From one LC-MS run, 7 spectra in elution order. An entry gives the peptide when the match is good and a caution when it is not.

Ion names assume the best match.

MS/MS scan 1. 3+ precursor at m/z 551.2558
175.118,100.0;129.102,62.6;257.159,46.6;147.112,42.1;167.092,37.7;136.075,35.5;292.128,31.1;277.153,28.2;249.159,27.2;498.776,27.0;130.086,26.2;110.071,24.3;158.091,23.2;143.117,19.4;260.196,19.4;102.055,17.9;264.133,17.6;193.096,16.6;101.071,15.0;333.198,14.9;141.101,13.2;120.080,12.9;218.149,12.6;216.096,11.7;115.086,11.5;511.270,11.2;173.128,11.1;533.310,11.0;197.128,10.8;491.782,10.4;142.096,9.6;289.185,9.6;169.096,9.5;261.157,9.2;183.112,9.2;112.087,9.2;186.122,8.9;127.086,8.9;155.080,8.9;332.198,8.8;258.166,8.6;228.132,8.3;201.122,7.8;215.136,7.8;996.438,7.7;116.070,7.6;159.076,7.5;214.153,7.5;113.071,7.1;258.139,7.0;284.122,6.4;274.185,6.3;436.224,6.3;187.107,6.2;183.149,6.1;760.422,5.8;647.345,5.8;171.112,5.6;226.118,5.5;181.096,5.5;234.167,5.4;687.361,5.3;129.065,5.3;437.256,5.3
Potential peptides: unknown

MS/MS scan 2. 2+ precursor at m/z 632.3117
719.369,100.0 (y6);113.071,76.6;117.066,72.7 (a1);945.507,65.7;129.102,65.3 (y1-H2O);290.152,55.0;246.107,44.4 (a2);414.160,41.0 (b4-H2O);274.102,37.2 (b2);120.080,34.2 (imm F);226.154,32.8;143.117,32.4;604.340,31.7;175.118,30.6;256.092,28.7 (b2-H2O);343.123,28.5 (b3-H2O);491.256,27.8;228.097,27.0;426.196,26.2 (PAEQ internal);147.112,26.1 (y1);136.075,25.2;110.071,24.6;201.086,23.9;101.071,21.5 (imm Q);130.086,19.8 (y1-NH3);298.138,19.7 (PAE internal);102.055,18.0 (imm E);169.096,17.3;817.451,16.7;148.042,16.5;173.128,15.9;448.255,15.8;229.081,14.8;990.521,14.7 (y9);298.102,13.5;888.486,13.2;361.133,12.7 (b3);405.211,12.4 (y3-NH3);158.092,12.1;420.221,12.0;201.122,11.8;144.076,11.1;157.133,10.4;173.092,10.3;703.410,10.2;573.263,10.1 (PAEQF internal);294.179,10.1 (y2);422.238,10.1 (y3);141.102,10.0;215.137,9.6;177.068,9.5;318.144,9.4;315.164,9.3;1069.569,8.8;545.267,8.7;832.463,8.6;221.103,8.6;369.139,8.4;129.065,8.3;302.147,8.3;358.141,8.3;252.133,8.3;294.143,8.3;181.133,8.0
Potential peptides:
- [Carbamidomethyl]-SESAIPAEQFK [0.65]
- SE[Carbamidomethyl]SAIPAEQFK [0.10]
- another sequence or form [0.25]
These differ only in where the modification sits.

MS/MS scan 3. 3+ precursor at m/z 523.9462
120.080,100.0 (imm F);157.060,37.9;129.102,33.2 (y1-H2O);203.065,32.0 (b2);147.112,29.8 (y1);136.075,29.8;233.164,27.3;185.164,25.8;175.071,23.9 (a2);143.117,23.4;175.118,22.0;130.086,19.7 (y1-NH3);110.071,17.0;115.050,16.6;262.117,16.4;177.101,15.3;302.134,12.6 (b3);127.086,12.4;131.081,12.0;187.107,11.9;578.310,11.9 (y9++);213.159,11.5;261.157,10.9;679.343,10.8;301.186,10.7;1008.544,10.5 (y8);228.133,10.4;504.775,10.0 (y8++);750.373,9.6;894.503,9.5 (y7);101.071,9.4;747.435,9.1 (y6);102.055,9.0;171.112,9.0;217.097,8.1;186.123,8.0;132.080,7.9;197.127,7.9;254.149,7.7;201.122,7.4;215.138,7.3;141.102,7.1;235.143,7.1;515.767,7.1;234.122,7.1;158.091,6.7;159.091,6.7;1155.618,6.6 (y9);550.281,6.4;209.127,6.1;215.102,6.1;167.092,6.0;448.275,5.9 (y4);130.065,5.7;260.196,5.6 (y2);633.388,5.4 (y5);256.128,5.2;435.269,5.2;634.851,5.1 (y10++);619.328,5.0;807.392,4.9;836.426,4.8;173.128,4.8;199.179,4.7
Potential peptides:
- SDVLFNFNK[Carbamidomethyl]STLK [0.90]
Precursor error: -2.0 ppm
Cleavages seen: 10 of 12

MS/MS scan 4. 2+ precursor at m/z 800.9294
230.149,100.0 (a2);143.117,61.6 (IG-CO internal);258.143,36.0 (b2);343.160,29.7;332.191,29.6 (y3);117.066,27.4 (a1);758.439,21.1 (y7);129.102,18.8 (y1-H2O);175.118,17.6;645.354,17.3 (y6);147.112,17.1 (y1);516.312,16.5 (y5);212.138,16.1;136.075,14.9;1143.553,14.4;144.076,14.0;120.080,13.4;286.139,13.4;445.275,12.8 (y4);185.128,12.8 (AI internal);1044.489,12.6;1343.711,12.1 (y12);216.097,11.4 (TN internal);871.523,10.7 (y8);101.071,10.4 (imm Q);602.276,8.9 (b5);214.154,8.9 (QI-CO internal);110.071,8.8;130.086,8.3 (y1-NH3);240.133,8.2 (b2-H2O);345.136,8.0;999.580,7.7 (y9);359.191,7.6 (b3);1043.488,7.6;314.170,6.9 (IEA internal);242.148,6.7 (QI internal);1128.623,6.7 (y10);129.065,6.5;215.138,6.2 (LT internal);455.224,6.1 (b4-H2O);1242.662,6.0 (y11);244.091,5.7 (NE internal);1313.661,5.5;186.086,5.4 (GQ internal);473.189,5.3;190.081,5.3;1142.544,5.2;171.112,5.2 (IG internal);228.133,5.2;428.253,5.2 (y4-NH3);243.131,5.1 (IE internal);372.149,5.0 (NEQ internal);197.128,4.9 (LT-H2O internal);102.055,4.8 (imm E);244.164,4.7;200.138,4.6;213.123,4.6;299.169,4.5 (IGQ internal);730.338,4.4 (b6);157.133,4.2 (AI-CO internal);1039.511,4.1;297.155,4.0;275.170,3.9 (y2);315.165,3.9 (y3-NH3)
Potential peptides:
- [Carbamidomethyl]-SLTNEQIIEAIGQK [0.65]
- another sequence or form [0.35]

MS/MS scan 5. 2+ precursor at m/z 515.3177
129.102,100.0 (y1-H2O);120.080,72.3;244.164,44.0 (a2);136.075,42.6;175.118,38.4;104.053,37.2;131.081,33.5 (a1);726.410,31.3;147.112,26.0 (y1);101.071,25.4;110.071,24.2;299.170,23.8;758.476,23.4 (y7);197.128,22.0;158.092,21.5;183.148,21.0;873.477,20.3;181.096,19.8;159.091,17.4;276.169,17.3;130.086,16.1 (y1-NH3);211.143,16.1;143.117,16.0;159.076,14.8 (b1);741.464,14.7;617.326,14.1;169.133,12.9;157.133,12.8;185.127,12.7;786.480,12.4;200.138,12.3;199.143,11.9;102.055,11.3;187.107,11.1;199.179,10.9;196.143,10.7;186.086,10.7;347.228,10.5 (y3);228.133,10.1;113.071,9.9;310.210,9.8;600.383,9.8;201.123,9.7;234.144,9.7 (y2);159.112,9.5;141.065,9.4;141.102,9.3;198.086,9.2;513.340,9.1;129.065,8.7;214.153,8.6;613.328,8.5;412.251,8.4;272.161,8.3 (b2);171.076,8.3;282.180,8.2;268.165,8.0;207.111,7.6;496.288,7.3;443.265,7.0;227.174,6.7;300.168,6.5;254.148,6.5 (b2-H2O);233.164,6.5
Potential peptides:
- [Carbamidomethyl]-TLANLLLSK [0.70]
- another sequence or form [0.30]

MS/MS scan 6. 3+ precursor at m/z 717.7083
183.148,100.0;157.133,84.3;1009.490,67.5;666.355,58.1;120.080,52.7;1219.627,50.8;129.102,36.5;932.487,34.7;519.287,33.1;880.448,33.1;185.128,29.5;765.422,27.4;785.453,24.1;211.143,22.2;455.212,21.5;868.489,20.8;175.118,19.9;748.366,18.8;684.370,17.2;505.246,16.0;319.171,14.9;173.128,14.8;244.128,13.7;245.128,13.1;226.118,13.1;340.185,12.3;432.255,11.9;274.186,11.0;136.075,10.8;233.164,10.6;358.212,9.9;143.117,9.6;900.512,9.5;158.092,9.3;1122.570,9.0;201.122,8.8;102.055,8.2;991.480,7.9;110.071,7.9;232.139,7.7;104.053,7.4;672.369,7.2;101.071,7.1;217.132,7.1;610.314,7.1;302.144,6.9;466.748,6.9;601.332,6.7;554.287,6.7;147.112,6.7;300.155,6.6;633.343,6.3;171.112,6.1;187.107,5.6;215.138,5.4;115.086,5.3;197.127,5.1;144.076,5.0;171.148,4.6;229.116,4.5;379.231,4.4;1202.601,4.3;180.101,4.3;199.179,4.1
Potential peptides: no confident match

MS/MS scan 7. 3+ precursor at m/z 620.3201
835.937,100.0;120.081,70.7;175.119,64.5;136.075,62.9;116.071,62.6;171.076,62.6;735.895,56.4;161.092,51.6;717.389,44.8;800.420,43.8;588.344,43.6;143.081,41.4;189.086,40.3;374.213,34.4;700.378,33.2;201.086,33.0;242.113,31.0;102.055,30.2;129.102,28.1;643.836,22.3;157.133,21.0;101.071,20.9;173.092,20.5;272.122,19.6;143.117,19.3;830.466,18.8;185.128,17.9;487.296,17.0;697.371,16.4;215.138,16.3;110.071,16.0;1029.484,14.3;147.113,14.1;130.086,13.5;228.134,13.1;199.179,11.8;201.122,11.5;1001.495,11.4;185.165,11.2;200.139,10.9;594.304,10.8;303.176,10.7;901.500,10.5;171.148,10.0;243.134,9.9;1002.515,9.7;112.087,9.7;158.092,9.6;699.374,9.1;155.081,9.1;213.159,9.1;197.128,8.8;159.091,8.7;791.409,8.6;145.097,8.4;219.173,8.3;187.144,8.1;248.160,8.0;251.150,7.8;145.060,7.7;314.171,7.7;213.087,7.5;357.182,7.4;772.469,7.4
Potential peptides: not identified

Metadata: Digested with trypsin. Mass spectrometer: Q Exactive HF. Fragmentation method: HCD.